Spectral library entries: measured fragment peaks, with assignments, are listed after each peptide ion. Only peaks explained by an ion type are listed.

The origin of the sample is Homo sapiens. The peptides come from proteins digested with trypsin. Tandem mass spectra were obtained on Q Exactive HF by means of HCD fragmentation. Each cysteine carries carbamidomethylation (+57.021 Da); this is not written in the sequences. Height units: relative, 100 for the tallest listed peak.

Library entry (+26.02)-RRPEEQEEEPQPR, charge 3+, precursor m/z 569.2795
158.092[18] = y(1)-NH3
175.118[78] = y(1)
255.144[33] = y(2)-NH3
272.171[28] = y(2)
283.164[8] = b(4)^2
476.235[13] = b(7)^2
497.282[100] = y(4)
540.755[29] = b(8)^2
548.292[14] = b(4)-NH3
605.275[31] = b(9)^2
605.778[32] = b(9)^2 M+1
626.326[27] = y(5)
677.334[12] = b(5)-NH3
717.831[15] = b(11)^2
718.336[18] = b(11)^2 M+1
737.359[10] = y(6)-H2O
755.367[13] = y(6)
762.355[9] = y(12)^2
805.387[9] = b(6)-NH3
884.409[13] = y(7)
Estimated confidence: 90%